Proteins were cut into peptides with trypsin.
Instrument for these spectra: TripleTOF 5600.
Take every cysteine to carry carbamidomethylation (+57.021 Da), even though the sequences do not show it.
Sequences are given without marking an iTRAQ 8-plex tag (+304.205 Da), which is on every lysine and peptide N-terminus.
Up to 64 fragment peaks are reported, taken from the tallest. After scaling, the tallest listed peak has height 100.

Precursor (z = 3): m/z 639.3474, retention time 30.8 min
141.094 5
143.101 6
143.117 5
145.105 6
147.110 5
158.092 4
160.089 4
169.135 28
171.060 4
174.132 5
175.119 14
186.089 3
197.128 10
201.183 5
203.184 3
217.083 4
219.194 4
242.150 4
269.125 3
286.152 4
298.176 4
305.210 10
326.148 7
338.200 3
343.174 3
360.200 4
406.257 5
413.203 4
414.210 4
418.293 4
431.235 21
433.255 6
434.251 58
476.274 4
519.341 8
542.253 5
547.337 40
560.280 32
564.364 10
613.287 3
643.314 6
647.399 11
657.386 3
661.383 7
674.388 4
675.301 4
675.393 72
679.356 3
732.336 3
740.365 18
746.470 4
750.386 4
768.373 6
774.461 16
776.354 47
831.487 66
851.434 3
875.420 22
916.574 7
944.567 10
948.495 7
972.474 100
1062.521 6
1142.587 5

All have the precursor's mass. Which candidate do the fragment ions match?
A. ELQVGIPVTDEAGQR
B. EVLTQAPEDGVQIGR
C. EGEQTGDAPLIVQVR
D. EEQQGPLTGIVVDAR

A fits best.

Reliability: secure, 99%
What each peak is: y1 (175.119) | y3 (360.200) | y4 (431.235) | y5 (560.280) | y6 (675.301) | y7 (776.354) | y8 (875.420) | y9 (972.474) | y11 (1142.587) | b1 (434.251) | b2 (547.337) | b3 (675.393) | b4 (774.461) | b5 (831.487) | b6 (944.567) | y1-NH3 (158.092) | y2-NH3 (286.152) | y3-NH3 (343.174) | y4-NH3 (414.210) | b3-H2O (657.386) | a1 (406.257) | a2 (519.341) | a3 (647.399) | a4 (746.470) | a6 (916.574) | internal PV-CO (169.135) | internal GQ (186.089) | internal PV (197.128) | internal TD (217.083) | internal LQ (242.150) | internal PVT (298.176) | internal PVTD (413.203) | intact tag (305.210)